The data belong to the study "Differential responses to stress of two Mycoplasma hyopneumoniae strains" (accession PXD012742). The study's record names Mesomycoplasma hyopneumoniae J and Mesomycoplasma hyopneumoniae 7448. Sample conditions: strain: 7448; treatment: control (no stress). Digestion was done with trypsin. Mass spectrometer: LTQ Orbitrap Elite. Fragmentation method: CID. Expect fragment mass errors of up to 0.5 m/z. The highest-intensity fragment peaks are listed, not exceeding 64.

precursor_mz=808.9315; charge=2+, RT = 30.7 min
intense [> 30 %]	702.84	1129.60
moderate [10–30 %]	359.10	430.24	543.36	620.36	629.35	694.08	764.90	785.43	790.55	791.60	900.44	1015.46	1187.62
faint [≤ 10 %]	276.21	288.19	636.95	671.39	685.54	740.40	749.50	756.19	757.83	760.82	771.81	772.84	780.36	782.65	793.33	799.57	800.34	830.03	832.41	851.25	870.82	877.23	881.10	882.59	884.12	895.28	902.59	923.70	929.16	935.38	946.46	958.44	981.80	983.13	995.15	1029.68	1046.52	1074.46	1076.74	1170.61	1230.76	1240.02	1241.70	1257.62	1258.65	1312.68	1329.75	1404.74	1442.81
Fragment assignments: 288.19: y2 +LR, 359.10: y3 +A, 430.24: y4 +A, 543.36: y5 +I, 671.39: y6 +Q, 785.43: y7 +N, 900.44: y8 +D, 1015.46: y9 +D, 1129.60: y10 +N, 1257.62: y11 +Q, 629.35: y11++, 1404.74: y12 +F, 702.84: y12++, 832.41: b7, 946.46: b8 +N, 1074.46: b9 +Q, 1187.62: b10 +I, 1329.75: b12 +AA, 1442.81: b13 +L, 882.59: y8-H2O, 620.36: y11-H2O++, 1170.61: b10-NH3, 1241.70: b11-NH3, 1312.68: b12-NH3, 1046.52: a9
Plausible peptides:
1) LVFQNDDNQIAALR, probability 0.99
Chemical formula: C70H113N21O23 | Theoretical neutral mass: 1615.8318 Da | Explained intensity: 61% | Precursor neutral mass: 1615.848 Da | Order not fixed by the main ion series: L1-V2